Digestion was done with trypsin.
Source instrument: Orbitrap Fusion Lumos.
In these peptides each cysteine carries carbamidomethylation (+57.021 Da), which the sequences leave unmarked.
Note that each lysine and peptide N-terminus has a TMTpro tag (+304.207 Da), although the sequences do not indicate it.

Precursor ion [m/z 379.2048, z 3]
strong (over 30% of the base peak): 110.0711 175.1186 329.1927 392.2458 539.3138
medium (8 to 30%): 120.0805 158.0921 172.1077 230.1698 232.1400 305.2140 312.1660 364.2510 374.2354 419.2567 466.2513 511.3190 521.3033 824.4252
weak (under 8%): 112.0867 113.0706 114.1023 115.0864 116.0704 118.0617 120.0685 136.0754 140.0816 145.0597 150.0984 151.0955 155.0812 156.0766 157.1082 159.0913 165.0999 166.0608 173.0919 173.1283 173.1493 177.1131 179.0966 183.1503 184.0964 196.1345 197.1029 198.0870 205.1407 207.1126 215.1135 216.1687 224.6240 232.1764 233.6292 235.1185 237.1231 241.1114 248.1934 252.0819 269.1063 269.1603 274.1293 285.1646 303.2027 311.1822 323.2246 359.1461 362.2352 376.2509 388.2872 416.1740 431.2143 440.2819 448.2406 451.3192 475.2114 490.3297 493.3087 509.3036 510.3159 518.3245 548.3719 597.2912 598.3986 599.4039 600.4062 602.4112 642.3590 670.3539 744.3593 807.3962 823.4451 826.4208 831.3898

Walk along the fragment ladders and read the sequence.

For the precursor at m/z 379.2048 in charge state 3+, the neutral mass is 1134.593 Da.

y ladder, starting at 19.018 for water plus a proton, read from the C-terminus:
y1 175.1186: +156.1008 = R
y2 232.1400: +57.0214 = G
y3 329.1927: +97.0527 = P
y4 466.2513: +137.0586 = H
y5 597.2912: +131.0399 = M
y6 744.3593: +147.0681 = F
Gap from the last y ion to MH+: 391.24 = S with the terminal +304.21

From a start of one proton (1.007), the b ions read from the N-terminal end:
b1 392.2458: +391.2385 = S with the terminal +304.21
b2 539.3138: +147.0680 = F
b3 670.3539: +131.0401 = M

The match is the peptide SFMHPGR. Its calculated mass is 1134.593 Da.

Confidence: 99%
Peak labels: 110.0711 -> imm. H, 329.1927 -> y3, 392.2458 -> b1, 175.1186 -> y1, 539.3138 -> b2, 511.3190 -> a2, 120.0805 -> imm. F, 305.2140 -> intact tag, 312.1660 -> y3-NH3, 158.0921 -> y1-NH3, 232.1400 -> y2, 521.3033 -> b2-H2O, 466.2513 -> y4, 364.2510 -> a1, 235.1185 -> int. HP, 215.1135 -> y2-NH3, 670.3539 -> b3, 597.2912 -> y5, 155.0812 -> int. PG, 642.3590 -> a3, 744.3593 -> y6, 269.1063 -> int. MH, 112.0867 -> imm. R-NH3, 311.1822 -> y3-H2O, 416.1740 -> int. FMH, 157.1082 -> y1-H2O, 165.0999 -> y3++, 233.6292 -> y4++, 241.1114 -> int. MH-CO, 448.2406 -> y4-H2O